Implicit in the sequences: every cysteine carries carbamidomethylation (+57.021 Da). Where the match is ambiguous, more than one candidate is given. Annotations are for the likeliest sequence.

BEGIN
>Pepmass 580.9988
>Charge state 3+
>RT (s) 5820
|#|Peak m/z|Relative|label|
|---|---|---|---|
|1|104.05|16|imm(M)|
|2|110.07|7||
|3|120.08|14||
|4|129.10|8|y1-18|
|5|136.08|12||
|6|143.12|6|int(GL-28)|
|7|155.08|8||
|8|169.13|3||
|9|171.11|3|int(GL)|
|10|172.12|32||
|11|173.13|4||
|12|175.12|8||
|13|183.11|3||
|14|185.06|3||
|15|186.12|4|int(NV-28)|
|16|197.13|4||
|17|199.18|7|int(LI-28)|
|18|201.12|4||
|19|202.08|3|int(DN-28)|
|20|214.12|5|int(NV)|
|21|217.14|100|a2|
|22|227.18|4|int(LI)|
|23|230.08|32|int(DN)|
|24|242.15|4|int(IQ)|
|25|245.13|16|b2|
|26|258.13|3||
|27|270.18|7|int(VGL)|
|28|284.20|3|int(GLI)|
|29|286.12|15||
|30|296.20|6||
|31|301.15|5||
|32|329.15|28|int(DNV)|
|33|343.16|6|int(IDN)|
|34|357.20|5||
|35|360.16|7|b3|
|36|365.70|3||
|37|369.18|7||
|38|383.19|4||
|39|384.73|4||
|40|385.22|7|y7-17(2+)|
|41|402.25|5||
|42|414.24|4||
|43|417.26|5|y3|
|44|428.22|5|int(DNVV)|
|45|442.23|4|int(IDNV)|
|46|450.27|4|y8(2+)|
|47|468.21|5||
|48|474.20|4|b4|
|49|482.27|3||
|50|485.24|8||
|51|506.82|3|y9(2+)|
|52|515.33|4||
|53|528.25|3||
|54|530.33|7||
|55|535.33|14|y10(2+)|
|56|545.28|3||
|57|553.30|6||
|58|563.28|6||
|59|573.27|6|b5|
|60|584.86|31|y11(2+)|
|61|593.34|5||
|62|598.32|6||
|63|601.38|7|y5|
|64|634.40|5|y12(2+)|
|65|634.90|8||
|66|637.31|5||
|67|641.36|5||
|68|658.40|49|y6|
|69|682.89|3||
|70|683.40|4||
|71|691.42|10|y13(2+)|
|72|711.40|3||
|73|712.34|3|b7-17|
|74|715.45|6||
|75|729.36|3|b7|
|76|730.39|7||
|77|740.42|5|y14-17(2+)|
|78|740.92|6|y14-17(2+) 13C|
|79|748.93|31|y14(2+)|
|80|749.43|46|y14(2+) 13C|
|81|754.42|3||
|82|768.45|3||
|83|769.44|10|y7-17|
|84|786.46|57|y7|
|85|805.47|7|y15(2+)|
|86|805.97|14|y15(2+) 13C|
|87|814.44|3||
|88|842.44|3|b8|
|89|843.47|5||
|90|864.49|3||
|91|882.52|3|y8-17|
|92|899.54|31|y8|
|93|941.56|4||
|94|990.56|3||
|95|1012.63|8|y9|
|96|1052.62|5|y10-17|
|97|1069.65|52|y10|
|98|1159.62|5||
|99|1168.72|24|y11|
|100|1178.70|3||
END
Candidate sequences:
  MIDNVVGLIQGALNRK (prob. 99%)
Formula: C75H133N23O22S
Mass error: +1.7 ppm
Matched intensity: 71%
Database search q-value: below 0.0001
Taxon: Toxoplasma gondii
Neutral mass: 1739.975 Da
Residues whose order the peaks leave open: A12-L13, N14-K16

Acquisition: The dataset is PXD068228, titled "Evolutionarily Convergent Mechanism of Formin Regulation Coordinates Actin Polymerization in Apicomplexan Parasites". The origin of the sample is Toxoplasma gondii ME49. Digestion protease: trypsin. Tandem mass spectra were obtained on Orbitrap Eclipse.